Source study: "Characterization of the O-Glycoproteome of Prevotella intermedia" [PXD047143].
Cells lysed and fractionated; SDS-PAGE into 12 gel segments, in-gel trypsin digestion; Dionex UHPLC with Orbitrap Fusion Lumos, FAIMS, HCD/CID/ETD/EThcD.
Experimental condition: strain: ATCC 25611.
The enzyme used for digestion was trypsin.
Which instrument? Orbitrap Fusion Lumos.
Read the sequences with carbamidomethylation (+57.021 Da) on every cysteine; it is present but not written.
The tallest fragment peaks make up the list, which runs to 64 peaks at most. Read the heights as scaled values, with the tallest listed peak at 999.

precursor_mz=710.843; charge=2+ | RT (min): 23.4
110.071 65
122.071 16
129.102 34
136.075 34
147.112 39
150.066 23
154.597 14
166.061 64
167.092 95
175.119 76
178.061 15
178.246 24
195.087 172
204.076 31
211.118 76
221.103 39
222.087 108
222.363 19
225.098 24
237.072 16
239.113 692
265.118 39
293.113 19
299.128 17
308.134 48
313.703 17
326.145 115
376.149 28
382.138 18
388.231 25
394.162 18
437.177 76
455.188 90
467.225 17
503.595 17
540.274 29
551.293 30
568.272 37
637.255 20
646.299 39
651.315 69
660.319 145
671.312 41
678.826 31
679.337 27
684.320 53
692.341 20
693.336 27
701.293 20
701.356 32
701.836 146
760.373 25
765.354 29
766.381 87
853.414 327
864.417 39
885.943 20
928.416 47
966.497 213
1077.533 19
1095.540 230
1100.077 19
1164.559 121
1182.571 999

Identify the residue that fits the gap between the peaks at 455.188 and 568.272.
The spacing of 113.084 matches leucine or isoleucine (L/I), whose residue mass is 113.084.

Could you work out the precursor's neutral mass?
1419.671 Da, which is the difference m/z − 1.00728 multiplied by 2.

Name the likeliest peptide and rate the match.
THSELSSQYNVR (confident, 99%)

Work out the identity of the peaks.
[(110.071, "imm(H)"), (136.075, "imm(Y)"), (175.119, "y(1)+"), (211.118, "a(2)+"), (221.103, "b(2)-H2O+"), (225.098, "int. HS"), (239.113, "b(2)+"), (308.134, "b(3)-H2O+"), (326.145, "b(3)+"), (388.231, "y(3)+"), (437.177, "b(4)-H2O+"), (455.188, "b(4)+"), (467.225, "int. HSEL"), (540.274, "a(5)+"), (551.293, "y(4)+"), (568.272, "b(5)+"), (651.315, "y(11)-H2O++"), (660.319, "y(11)++"), (701.836, "precursor-H2O++"), (766.381, "y(6)+"), (853.414, "y(7)+"), (966.497, "y(8)+"), (1077.533, "y(9)-H2O+"), (1095.540, "y(9)+"), (1164.559, "y(10)-H2O+"), (1182.571, "y(10)+")]

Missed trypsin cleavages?
No site was missed.

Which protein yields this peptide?
TonB-dependent receptor (CTM46_10115, A0A2D3LMQ5), residues 154 to 165; the same sequence is also encoded elsewhere (other genes: 10).

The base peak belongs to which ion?
mz=1182.571; ion=y(10)+; description=the last 10 residues (SELSSQYNVR), charge 1+

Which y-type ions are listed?
y1, y3, y4, y6, y7, y8, y9, y10 and y11.